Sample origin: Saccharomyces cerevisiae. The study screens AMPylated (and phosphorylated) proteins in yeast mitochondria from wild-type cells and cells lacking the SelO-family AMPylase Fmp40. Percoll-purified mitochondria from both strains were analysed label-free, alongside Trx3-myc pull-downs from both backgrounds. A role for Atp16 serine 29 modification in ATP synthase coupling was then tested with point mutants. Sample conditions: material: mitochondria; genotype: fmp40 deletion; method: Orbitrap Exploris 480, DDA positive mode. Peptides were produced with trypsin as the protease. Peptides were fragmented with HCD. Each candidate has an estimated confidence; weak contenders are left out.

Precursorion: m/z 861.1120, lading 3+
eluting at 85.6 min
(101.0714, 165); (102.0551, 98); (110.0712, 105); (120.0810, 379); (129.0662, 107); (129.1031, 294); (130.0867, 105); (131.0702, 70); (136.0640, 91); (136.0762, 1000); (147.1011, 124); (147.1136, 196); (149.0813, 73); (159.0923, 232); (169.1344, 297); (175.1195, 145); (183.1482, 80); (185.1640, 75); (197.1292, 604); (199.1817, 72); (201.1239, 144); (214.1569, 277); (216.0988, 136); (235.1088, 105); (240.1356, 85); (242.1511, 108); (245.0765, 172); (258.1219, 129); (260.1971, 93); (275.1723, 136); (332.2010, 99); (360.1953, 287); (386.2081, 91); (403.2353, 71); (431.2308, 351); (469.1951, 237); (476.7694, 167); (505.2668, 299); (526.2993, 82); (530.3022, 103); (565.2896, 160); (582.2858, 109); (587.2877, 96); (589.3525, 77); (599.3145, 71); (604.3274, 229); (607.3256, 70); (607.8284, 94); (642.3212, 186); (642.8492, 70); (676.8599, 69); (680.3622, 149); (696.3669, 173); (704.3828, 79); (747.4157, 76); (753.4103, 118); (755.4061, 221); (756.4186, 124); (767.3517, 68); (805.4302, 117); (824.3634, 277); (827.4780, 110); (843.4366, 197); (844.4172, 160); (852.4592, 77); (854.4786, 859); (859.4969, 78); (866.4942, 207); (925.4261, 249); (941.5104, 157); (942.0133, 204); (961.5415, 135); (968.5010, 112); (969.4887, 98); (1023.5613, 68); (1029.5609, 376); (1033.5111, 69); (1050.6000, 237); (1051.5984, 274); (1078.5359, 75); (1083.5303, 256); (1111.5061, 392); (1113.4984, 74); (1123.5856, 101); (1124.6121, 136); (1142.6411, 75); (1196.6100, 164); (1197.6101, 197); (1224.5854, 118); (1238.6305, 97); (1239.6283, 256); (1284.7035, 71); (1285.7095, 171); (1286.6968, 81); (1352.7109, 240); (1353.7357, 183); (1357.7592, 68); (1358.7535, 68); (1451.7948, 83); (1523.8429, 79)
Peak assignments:
immonium Q: 101.0714
immonium E: 102.0551
immonium F: 120.0810
immonium Y: 136.0762
immonium W: 159.0923
y1: 175.1195
int DLYI: 505.2668
y4: 565.2896
b7: 753.4103
y6: 767.3517
y7: 824.3634
b8: 866.4942
y8: 925.4261
b9: 1029.5609
y9: 1111.5061
b10: 1142.6411
y20-NH3++: 1197.6101
y10: 1224.5854
b12: 1357.7592
b12 M+1: 1358.7535
Leading candidate: LGLKPEDLYISQIWTGSDGFWR
Certainty: very strong, 99%
Close rivals: none found
Formula: C121H177N29O34
Precursor mass error: +5.0 ppm
From protein: Large ribosomal subunit protein uL22m (MRPL22, P53881)
Protein's organism: Saccharomyces cerevisiae
Measured neutral mass: 2580.314 Da
Further peaks fit a co-eluting peptide: RQIEDLVPVYAVLDYTNSEIIK (3+), giving y1 147.1136, y2 260.1971, b5 642.3212, b6 755.4061, b7 854.4786, b9 1050.6000, b11 1284.7035